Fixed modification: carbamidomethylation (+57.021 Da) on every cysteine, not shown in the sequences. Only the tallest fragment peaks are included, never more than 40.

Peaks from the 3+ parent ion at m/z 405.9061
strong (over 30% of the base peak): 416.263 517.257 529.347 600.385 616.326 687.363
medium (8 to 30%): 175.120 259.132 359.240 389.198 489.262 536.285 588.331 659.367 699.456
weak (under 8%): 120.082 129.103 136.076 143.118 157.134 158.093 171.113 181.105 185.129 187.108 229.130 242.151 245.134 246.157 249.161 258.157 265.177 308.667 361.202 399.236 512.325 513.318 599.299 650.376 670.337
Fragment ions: y1 = 175.120, y2 = 246.157, y3 = 359.240, y4 = 416.263, y5 = 529.347, y5 2+ = 265.177, y6 = 600.385, y7 = 699.456, b2 = 258.157, b3 = 389.198, b4 = 517.257, b4 2+ = 259.132, b5 = 616.326, b5 2+ = 308.667, b6 = 687.363, y1-NH3 = 158.093, y2-NH3 = 229.130, y4-NH3 = 399.236, y5-NH3 = 512.325, b5-NH3 = 599.299, b6-NH3 = 670.337, a3 = 361.202, a4 = 489.262, a5 = 588.331, a6 = 659.367, internal-VA-CO = 143.118, internal-AL-CO = 157.134, internal-VA = 171.113, internal-AL = 185.129, internal-ALG = 242.151
Interpretation: RTMQVALGLAR - 0.99
Calculated monoisotopic mass: 1214.6918 Da | Mass error: +3.9 ppm | Protein: Transforming growth factor-beta receptor-associated protein 1 (TGFBRAP1, Q8WUH2) | Protein's organism: Homo sapiens | Neutral mass: 1214.696 Da | Residues whose order the peaks leave open: R1-T2

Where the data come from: Sample origin: Homo sapiens. Digestion: trypsin. Fragmentation type: HCD.